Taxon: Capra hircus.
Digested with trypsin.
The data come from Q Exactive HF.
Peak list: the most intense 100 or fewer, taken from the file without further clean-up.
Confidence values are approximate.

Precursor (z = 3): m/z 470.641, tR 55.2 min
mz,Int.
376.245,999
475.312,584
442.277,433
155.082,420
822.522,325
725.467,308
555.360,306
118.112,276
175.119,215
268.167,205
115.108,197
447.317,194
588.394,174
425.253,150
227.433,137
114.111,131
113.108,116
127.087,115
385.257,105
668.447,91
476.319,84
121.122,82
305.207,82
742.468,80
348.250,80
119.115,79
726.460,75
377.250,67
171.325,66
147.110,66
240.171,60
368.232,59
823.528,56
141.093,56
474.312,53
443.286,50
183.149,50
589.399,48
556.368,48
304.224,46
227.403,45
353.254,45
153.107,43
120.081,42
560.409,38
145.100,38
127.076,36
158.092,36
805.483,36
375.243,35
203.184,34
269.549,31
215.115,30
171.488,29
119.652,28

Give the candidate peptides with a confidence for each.
(+304.21)-AVLPGLLGPLR (very strong, 99%)

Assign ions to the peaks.
reporter ion 113.108
reporter ion 114.111
reporter ion 115.108
reporter ion 118.112
reporter ion 119.115
reporter ion 121.122
internal-PG-CO 127.087
internal-PG 155.082
y1-NH3 158.092
y1 175.119
internal-LPG 268.167
a1 348.250
y3-NH3 368.232
b1 376.245
b1 isotope 377.250
y3 385.257
y4-NH3 425.253
y4 442.277
a2 447.317
b2 475.312
b2 isotope 476.319
y5 555.360
y5 isotope 556.368
a3 560.409
b3 588.394
b3 isotope 589.399
y6 668.447
y7 725.467
b5 742.468
y8-NH3 805.483
y8 822.522
y8 isotope 823.528

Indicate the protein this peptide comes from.
Collagen alpha-3(VI) chain (A0A8C2RV80), residues 614 to 624 (other genes whose proteins hold it: 9).

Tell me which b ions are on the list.
b1, b2, b3 and b5.

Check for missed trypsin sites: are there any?
No site was missed.

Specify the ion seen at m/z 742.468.
m/z 742.468 represents b5, namely the first 5 residues (AVLPG), charge 1+.